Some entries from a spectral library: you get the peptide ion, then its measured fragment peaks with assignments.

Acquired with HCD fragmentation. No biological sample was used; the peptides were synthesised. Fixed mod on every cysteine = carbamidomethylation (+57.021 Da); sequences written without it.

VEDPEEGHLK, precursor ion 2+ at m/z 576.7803
<peaks>
110.071 : 59 immonium H;
129.102 : 140 y1-H2O;
130.086 : 62 y1-NH3;
147.113 : 122 y1;
183.113 : 61;
185.092 : 59;
195.089 : 51 int. GH;
199.108 : 70 int. PE-CO;
201.123 : 999 a2;
227.066 : 61 int. ED-H2O;
227.103 : 91 int. PE;
229.118 : 428 b2;
245.077 : 82 int. ED;
251.150 : 78 int. HL;
260.197 : 88 y2;
308.171 : 77 int. GHL;
324.129 : 105 int. EGH;
344.145 : 136 b3;
356.146 : 60 int. PEE;
397.256 : 131 y3;
405.211 : 402 y7++;
437.214 : 58 int. EGHL;
453.171 : 52 int. EEGH;
454.277 : 236 y4;
522.231 : 154;
550.225 : 307 int. PEEGH;
565.309 : 66 y5-H2O;
583.320 : 269 y5;
635.315 : 137;
637.257 : 97;
663.310 : 250 int. PEEGHL;
665.248 : 118;
681.322 : 66;
694.352 : 83 y6-H2O;
712.362 : 191 y6;
778.335 : 69;
791.405 : 101 y7-H2O;
809.415 : 888 y7;
924.442 : 228 y8;
1053.482 : 76 y9
</peaks>
ID confidence: 0.99

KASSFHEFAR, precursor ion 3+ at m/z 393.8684
<peaks>
110.071 : 832 immonium H;
120.081 : 355 immonium F;
129.102 : 298;
131.082 : 81 int. AS-CO;
155.118 : 94;
157.133 : 44;
158.093 : 65 y1-NH3;
159.077 : 66 int. AS;
175.119 : 318 y1;
207.112 : 84;
210.087 : 52;
228.098 : 142;
229.129 : 92 y2-NH3;
246.156 : 104 y2;
267.110 : 73 int. HE;
285.133 : 74 int. FH;
321.157 : 76 b6-NH3++;
330.167 : 746 y5++;
339.168 : 51;
388.192 : 50 prec-NH3+++;
388.527 : 63 prec-NH3+++ 13C;
403.701 : 195 y6++;
431.205 : 44;
438.213 : 50 y7-H2O++;
447.217 : 158 y7++;
476.251 : 64;
481.727 : 51 y8-H2O++;
486.232 : 61;
490.733 : 263 y8++;
502.245 : 63;
503.255 : 54;
504.251 : 171;
505.248 : 75;
517.245 : 84 y9-H2O++;
521.266 : 49;
522.267 : 999 y4;
526.252 : 232 y9++;
659.326 : 603 y5;
806.393 : 166 y6;
893.424 : 142 y7
</peaks>
ID confidence: 0.99

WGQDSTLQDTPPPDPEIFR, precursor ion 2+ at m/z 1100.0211
<peaks>
175.119 : 35 y1;
322.187 : 38 y2;
372.167 : 28 b3;
435.272 : 32 y3;
487.194 : 51 b4;
574.224 : 18 b5;
657.261 : 25 b6-H2O;
661.367 : 529 y5;
675.274 : 24 b6;
753.323 : 17;
760.361 : 20 a7;
770.347 : 31 b7-H2O;
771.333 : 21 b7-NH3;
788.358 : 60 b7;
873.445 : 49 y7;
916.416 : 63 b8;
970.499 : 174 y8;
978.474 : 19 y17++;
1013.428 : 23 b9-H2O;
1031.442 : 131 b9;
1067.552 : 999 y9;
1078.012 : 18;
1082.011 : 35;
1088.488 : 17;
1091.017 : 182 prec-H2O++;
1096.470 : 23;
1097.458 : 32;
1104.498 : 20 a10;
1114.480 : 128 b10-H2O;
1132.490 : 326 b10;
1168.600 : 166 y10;
1211.531 : 21 b11-H2O;
1229.545 : 48 b11;
1283.627 : 143 y11;
1394.651 : 21 y12-NH3;
1411.686 : 128 y12;
1524.770 : 58 y13;
1538.676 : 149 b14;
1625.818 : 32 y14;
1712.860 : 26 y15
</peaks>
ID confidence: 0.99